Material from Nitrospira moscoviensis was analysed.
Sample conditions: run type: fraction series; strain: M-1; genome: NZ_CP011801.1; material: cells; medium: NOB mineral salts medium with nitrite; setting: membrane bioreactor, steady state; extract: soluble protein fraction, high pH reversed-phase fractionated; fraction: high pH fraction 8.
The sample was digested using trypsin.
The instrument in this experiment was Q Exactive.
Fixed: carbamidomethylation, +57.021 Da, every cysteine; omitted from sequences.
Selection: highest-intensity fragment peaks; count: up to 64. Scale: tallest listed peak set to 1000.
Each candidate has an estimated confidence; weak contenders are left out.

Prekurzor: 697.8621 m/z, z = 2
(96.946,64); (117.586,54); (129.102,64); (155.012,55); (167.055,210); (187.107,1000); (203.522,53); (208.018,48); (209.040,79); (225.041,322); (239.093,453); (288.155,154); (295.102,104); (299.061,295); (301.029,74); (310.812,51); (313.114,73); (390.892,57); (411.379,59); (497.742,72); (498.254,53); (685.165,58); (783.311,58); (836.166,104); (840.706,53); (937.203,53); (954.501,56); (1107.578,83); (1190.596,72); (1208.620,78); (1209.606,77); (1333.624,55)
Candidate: TKEPAHGTTAITPA
Assignment confidence: 60%
Assigned peaks:
* 187.107 = y2
* 288.155 = y3
* 1107.578 = b11
* 1208.620 = b12
* 497.742 = b10^2
* 1190.596 = b12-H2O